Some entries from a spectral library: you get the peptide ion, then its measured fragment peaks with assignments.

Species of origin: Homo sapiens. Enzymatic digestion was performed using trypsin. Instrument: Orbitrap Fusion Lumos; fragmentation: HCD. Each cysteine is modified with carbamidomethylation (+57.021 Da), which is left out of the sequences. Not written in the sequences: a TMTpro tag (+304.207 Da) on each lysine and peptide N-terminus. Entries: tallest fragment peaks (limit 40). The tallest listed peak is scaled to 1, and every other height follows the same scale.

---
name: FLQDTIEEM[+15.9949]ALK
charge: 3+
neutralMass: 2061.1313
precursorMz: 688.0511
peakList:
  120.080: 0.081  # Imm-F
  136.075: 0.072
  230.170: 0.073
  259.092: 0.095  # internal EE
  305.214: 0.106  # cleaved tag
  330.111: 0.063
  358.698: 0.092
  388.117: 0.180  # internal EEM[+15.9949]-18
  388.287: 0.088
  406.127: 0.068  # internal EEM[+15.9949]
  408.232: 0.141
  418.298: 0.068
  443.751: 0.116
  446.248: 0.184
  450.316: 0.072
  451.319: 1.000  # y1
  452.282: 0.203  # b1
  455.253: 0.114
  488.791: 0.069
  502.790: 0.168
  560.372: 0.084
  564.403: 0.588  # y2
  565.366: 0.234  # b2
  635.440: 0.382  # y3
  666.718: 0.070  # prec-64^3
  691.394: 0.064
  693.425: 0.164  # b3
  716.389: 0.095
  782.475: 0.080  # y4
  808.451: 0.295  # b4
  846.507: 0.096
  861.462: 0.111
  886.493: 0.077
  891.488: 0.259  # b5-18
  909.499: 0.475  # b5
  976.566: 0.072  # y6-64
  1004.573: 0.113  # b6-18
  1022.581: 0.284  # b6
  1151.625: 0.222  # b7
  1280.666: 0.088  # b8
Match probability: 99%